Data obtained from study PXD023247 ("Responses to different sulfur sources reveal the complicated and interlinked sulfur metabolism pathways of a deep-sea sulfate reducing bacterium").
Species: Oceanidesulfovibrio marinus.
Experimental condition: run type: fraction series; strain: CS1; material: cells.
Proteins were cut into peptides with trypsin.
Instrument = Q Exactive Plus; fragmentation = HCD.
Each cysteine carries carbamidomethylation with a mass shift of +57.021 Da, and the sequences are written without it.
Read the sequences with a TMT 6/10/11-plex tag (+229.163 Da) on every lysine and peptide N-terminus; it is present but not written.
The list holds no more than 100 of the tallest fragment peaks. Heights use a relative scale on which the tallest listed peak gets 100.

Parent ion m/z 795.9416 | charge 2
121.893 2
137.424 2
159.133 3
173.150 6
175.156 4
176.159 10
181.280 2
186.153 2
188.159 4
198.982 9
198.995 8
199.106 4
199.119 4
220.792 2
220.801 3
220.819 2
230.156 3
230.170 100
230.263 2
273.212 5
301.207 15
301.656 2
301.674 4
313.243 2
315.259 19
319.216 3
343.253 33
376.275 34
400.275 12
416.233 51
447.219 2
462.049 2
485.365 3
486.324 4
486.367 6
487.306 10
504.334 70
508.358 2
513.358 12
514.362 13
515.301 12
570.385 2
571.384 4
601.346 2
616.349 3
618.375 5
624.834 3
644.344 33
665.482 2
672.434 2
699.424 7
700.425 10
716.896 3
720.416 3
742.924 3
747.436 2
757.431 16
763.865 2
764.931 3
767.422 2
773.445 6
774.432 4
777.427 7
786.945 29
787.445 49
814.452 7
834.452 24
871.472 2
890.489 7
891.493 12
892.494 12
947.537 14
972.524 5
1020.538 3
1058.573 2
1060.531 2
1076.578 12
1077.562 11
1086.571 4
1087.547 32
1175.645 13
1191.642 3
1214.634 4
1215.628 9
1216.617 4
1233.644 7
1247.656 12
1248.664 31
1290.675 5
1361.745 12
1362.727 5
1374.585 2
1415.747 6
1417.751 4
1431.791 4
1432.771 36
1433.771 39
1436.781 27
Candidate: ADVELGGTDQK
ID confidence: almost certain
Precursor error: +1.3 ppm; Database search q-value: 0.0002; Species: Oceanidesulfovibrio marinus; Neutral mass: 1589.869 Da
Fragment matches: {"y1": 376.275, "y2": 504.334, "y4": 720.416, "y5": 777.427, "y6": 834.452, "y7": 947.537, "y8": 1076.578, "y9": 1175.645, "y10": 1290.675, "b1": 301.207, "b2": 416.233, "b3": 515.301, "b4": 644.344, "b5": 757.431, "b6": 814.452, "b7": 871.472, "b8": 972.524, "b9": 1087.547, "y2-H2O": 486.324, "y3-H2O": 601.346, "y8-H2O": 1058.573, "a1": 273.212, "a3": 487.306, "a4": 616.349, "tag ion": 230.170}